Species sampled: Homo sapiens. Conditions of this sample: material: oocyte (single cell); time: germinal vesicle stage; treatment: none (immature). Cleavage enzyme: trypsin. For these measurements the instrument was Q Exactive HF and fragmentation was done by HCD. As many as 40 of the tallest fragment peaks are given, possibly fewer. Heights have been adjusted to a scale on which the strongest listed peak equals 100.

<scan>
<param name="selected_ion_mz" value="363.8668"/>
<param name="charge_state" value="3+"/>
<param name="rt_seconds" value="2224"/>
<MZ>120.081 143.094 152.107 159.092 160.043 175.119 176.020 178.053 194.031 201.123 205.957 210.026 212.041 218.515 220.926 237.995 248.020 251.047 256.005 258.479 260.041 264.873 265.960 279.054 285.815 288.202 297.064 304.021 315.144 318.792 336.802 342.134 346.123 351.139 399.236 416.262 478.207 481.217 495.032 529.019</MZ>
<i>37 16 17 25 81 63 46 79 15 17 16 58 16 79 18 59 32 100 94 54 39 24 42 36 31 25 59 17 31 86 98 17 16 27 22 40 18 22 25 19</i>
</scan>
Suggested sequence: WQYPVQIR (prob. 90%)
Modifications: none; Theoretical neutral mass: 1088.5767 Da; Mass error: +1.7 ppm; Explained intensity: 14%; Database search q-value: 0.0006; From protein: NACHT, LRR and PYD domains-containing protein 5 (NLRP5, P59047); Position in protein: 1161-1168; Precursor neutral mass: 1088.579 Da
Marked peaks: y1+ 175.12; y3+ 416.26; b2+ 315.14; imm(W) 159.09; y2+ 288.20; y3-NH3+ 399.24; b3+ 478.21